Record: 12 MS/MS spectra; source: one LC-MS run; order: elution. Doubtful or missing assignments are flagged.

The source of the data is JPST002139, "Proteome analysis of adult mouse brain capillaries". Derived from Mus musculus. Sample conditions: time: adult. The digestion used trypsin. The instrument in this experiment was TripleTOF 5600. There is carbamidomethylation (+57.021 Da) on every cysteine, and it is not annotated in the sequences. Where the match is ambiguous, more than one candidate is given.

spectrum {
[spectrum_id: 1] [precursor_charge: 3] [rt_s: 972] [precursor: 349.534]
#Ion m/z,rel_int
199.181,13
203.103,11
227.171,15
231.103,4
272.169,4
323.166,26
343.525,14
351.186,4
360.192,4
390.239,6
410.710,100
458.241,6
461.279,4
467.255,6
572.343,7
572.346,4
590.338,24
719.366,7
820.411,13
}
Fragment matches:
390.239	y3
461.279	y4
719.366	y6
360.192	y6²⁺
820.411	y7
410.710	y7²⁺
467.255	y8²⁺
227.171	b2
351.186	y6-H2O²⁺
458.241	y8-H2O²⁺
199.181	a2
343.525	parent-H2O³⁺
Best match: LITEEASKR [0.99]
Organism: Mus musculus

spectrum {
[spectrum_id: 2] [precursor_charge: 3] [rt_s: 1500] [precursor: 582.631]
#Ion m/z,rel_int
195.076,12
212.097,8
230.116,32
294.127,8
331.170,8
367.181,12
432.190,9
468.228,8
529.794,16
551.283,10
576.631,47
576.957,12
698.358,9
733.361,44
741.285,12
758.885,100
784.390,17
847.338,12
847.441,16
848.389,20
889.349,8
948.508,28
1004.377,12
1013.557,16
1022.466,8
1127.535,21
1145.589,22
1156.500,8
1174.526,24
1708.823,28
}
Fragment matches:
733.361	y6
367.181	y6²⁺
848.389	y7
1174.526	y10
758.885	y13²⁺
230.116	b2
576.631	parent-H2O³⁺
576.957	parent-NH3³⁺
Best match: TQTLKPTQDPTECVK [0.90]

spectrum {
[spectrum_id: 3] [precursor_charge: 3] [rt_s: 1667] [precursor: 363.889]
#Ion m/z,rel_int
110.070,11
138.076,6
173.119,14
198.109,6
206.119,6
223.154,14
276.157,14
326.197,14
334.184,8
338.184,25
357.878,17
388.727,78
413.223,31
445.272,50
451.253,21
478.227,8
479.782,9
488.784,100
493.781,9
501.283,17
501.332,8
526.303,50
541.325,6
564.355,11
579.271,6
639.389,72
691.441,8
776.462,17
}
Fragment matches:
413.223	y3
526.303	y4
639.389	y5
776.462	y6
388.727	y6²⁺
445.272	y7²⁺
488.784	y8²⁺
564.355	b5
198.109	y3-H2O²⁺
479.782	y8-H2O²⁺
357.878	parent-H2O³⁺
110.070	H immonium
Best match: LSIHLIHTR [0.99]
Organism: Mus musculus

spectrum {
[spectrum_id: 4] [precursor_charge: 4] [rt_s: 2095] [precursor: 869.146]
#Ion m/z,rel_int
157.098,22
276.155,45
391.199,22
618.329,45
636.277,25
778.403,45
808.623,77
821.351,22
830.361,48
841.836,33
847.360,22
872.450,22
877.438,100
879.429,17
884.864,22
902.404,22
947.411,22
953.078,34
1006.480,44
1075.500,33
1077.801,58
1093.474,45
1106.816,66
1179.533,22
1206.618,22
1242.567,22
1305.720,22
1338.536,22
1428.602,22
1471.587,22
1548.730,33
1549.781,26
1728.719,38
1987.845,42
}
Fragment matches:
276.155	y2
877.438	y7
1006.480	y8
1206.618	y10
1548.730	y14
157.098	b2
1428.602	b25²⁺
1075.500	y9-H2O
Best match: GVSPNYPRPCQPCHCDPTGSLSEVCVKDEK [0.60] or something unlisted [0.40]

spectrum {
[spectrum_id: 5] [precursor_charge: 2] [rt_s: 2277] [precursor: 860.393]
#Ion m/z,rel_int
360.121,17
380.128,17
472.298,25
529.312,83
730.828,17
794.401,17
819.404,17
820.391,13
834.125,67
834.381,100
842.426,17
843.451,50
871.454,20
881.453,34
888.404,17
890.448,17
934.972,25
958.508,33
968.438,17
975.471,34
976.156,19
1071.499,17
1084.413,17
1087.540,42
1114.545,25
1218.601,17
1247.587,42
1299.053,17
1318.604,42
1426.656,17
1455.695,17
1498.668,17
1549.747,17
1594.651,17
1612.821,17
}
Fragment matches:
472.298	y4
529.312	y5
958.508	y9
1087.540	y10
1247.587	y11
1318.604	y12
730.828	y13-H2O²⁺
Best match: LGACACEDNSLGPSLR [0.90]
Organism: Mus musculus

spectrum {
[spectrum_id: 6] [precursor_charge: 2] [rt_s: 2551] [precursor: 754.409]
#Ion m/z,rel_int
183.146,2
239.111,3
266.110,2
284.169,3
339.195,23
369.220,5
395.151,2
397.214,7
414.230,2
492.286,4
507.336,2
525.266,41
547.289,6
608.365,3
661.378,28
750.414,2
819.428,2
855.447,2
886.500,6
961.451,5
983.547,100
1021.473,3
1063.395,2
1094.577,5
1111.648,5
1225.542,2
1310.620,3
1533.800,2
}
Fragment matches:
661.378	y7
886.500	y9
983.547	y10
492.286	y10²⁺
397.214	b4
525.266	b5
1094.577	y11-NH3
266.110	b3-H2O
Best match: ADPLQPPQALTAASK [0.90]

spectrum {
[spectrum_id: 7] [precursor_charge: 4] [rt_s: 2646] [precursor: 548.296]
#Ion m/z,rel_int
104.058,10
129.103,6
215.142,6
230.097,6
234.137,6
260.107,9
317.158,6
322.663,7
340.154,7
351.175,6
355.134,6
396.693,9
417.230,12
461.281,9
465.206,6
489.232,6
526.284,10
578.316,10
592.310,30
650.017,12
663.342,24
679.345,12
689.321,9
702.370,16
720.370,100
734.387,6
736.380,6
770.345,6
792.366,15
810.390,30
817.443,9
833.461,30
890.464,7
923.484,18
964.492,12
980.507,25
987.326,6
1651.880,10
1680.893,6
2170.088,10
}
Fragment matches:
215.142	b2
720.370	b6
980.507	b8
923.484	b16²⁺
Best match: TIFTQEIFTEQVVTAHAVR [0.20] or GVPGIPGSQGVPGSPGEKGAKGEK [0.05] or something unlisted [0.75]
The evidence is split between these peptides.

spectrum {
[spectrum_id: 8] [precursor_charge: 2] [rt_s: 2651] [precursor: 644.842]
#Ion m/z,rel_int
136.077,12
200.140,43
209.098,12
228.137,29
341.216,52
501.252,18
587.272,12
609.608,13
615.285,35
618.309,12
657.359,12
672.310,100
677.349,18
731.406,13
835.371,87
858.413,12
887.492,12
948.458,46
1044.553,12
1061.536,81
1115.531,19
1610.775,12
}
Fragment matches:
835.371	y7
948.458	y8
1061.536	y9
228.137	b2
341.216	b3
200.140	a2
Best match: VQLLTVEPM(+15.99)DK [0.90]
Organism: Mus musculus

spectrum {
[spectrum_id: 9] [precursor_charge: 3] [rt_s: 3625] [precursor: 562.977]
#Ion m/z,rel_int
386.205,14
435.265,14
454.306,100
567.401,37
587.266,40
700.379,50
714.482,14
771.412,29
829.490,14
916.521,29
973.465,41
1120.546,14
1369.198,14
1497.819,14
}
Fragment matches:
454.306	y4
829.490	y7
916.521	y8
700.379	b6
771.412	b7
386.205	b7²⁺
973.465	b9
1120.546	b10
Best match: RDSLDLASDFLPPIK [0.90]
Organism: Mus musculus

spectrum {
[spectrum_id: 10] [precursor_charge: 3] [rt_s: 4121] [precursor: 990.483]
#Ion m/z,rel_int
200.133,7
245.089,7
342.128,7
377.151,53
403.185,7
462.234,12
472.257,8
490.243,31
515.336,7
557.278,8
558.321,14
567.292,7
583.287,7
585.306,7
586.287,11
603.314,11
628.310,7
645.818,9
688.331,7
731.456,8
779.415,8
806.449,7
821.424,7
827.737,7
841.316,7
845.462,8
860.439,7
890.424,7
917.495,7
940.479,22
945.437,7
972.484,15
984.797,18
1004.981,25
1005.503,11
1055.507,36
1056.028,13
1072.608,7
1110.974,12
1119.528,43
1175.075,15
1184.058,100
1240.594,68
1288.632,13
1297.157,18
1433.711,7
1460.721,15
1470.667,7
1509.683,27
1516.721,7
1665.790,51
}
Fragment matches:
731.456	y6
1509.683	y13
1665.790	y15
940.479	y17²⁺
1004.981	y18²⁺
1055.507	y19²⁺
1119.528	y20²⁺
1184.058	y21²⁺
1240.594	y22²⁺
1297.157	y23²⁺
377.151	b3
603.314	b5
1460.721	b13
1175.075	y21-H2O²⁺
1288.632	y23-NH3²⁺
245.089	b2-H2O
585.306	b5-H2O
586.287	b5-NH3
984.797	parent-NH3³⁺
342.128	int PED
Best match: DFNLLEQTETLGVGYGCPEDSLISRR [0.90]
Organism: Mus musculus

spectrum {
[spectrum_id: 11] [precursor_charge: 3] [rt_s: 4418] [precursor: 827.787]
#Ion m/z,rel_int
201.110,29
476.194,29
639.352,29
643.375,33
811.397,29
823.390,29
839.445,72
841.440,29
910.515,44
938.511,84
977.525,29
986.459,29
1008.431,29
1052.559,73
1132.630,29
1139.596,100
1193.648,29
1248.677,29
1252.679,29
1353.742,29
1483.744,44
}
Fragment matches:
839.445	y7
938.511	y8
1052.559	y9
1139.596	y10
1252.679	y11
1353.742	y12
910.515	b9-H2O
Best match: TQAQTIVSVLSTLSNVSLDTIYK [0.90]
Organism: Mus musculus

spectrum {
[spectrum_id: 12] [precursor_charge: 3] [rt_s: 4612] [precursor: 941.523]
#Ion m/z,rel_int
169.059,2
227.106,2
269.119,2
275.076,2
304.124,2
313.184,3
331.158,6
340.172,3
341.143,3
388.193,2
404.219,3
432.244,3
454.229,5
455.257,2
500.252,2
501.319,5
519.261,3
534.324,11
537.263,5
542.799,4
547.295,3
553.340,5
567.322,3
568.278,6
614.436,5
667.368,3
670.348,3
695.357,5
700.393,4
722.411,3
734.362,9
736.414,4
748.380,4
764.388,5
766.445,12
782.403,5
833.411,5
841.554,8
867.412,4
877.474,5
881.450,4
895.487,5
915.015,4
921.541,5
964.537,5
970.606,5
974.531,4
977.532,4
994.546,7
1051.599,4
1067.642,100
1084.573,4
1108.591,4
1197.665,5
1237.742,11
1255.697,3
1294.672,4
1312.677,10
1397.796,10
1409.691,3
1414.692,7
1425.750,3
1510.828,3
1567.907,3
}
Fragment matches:
841.554	y8
970.606	y9
1067.642	y10
534.324	y10²⁺
1237.742	y12
1397.796	y13
1567.907	y15
915.015	y18²⁺
964.537	y19²⁺
568.278	b6
782.403	b8
895.487	b9
994.546	b10
1051.599	b11
1108.591	b12
1312.677	b14
1425.750	b15
764.388	b8-H2O
877.474	b9-H2O
977.532	b10-NH3
1294.672	b14-H2O
341.143	int PEN
454.229	int IPEN
Best match: DIPNGATLLVGGFGLCGIPENLIGALLK [0.90]
Organism: Mus musculus